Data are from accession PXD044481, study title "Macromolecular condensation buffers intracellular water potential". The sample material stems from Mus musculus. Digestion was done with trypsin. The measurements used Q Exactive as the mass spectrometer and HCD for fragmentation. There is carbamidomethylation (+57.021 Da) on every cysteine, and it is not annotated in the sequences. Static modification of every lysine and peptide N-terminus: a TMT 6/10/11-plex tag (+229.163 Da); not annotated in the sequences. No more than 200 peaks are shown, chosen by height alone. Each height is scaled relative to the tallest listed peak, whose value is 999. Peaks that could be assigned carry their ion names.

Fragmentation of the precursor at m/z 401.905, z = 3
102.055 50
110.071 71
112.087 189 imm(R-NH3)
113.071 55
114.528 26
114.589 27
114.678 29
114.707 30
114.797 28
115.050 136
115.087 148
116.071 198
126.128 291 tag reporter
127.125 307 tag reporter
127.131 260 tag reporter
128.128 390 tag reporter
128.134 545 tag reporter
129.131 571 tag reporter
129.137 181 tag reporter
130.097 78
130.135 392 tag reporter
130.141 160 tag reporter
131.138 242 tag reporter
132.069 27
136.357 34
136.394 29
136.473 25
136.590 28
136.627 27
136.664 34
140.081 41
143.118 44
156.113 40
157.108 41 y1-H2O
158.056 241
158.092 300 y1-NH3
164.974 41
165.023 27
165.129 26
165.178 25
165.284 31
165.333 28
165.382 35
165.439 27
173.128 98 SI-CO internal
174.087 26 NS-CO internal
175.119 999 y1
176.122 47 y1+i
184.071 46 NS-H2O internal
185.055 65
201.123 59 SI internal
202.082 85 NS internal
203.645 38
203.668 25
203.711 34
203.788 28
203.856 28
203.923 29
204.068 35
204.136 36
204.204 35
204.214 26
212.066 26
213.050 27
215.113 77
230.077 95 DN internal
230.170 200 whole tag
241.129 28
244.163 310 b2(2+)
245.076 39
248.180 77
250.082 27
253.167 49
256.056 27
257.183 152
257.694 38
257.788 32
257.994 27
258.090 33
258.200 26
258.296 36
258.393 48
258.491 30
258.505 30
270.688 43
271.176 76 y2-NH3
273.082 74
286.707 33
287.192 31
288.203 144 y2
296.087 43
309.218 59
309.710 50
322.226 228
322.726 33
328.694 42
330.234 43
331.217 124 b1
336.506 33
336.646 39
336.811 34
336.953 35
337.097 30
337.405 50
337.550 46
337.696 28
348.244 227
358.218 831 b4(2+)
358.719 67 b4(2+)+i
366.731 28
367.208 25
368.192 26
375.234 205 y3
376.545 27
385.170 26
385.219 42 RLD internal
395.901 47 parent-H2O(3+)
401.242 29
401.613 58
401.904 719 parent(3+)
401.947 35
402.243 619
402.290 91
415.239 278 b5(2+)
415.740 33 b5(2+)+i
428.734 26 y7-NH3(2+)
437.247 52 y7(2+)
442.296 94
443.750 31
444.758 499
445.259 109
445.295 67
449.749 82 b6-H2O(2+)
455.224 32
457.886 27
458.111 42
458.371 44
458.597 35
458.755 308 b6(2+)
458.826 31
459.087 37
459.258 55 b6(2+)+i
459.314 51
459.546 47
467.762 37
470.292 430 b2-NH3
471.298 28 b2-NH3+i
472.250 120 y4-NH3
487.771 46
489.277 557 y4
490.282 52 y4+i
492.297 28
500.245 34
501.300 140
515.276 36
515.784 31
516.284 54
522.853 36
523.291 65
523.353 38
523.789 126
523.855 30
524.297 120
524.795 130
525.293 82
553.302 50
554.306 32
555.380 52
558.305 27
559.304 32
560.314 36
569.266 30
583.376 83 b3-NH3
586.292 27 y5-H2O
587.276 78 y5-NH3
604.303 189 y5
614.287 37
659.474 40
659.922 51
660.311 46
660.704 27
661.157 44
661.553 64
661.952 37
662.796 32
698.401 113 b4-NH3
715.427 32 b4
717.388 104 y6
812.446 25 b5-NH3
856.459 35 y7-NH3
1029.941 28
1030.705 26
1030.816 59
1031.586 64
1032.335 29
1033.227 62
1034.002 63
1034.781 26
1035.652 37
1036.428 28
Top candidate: TRLDNSIR 99%
Chemical formula: C47[13C]4H91N16[15N]O16 | Theoretical neutral mass: 1202.6934 Da | Explained intensity: 57% | Cleavages seen: 7 of 7 | Organism: Mus musculus